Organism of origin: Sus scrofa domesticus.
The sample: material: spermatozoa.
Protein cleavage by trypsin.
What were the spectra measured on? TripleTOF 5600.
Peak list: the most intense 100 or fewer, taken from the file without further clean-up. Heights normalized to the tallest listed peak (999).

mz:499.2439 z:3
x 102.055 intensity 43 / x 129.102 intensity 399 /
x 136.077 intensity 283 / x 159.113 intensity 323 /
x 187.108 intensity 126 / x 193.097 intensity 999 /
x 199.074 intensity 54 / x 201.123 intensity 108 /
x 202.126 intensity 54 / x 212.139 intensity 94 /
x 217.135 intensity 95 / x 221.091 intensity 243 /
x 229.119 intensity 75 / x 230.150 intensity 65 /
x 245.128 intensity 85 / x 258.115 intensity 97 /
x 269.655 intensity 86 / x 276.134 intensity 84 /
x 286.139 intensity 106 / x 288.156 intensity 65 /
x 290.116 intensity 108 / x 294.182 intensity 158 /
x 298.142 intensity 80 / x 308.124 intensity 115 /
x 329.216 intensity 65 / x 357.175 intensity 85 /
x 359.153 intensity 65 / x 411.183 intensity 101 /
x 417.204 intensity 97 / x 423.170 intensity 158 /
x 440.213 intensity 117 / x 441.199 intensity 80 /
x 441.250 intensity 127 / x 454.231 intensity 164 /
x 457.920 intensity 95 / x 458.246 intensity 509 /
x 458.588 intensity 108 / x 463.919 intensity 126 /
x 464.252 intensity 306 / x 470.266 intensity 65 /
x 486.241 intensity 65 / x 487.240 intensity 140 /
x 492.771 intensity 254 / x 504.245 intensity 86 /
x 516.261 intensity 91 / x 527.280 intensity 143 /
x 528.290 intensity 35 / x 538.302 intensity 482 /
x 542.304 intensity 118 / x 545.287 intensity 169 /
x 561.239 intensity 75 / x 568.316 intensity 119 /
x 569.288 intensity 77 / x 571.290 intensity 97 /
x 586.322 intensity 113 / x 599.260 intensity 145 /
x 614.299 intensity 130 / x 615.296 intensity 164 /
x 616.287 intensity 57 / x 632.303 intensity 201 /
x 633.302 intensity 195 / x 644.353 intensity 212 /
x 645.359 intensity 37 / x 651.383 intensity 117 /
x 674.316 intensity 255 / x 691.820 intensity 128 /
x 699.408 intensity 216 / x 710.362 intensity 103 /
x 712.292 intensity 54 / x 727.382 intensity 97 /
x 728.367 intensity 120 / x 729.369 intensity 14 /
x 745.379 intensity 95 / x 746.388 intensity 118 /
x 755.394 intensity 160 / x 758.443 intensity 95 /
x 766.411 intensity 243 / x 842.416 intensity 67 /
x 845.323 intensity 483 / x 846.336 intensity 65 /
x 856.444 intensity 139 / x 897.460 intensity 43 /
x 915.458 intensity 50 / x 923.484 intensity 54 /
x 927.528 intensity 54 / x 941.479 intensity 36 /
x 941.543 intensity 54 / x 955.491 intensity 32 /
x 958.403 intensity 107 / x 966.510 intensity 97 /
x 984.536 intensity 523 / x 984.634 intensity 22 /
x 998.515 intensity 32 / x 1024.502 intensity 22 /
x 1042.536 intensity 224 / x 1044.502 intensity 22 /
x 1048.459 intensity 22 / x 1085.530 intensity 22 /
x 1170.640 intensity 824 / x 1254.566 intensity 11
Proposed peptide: IC[Carbamidomethyl]HSTMDLPFFK
Confidence: 0.90
Runners-up: -
Calculated monoisotopic mass: 1494.6999 Da
Error: +6.6 ppm
Bonds covered: 9 of 11
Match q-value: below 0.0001
Precursor neutral mass: 1494.710 Da
Ions assigned: 294.182 -> y2 | 441.250 -> y3 | 538.302 -> y4 | 269.655 -> y4 2+ | 651.383 -> y5 | 766.411 -> y6 | 897.460 -> y7 | 998.515 -> y8 | 1085.530 -> y9 | 691.820 -> y11 2+ | 411.183 -> b3 | 599.260 -> b5 | 845.323 -> b7 | 423.170 -> b7 2+ | 958.403 -> b8 | 129.102 -> y1-H2O | 712.292 -> b6-H2O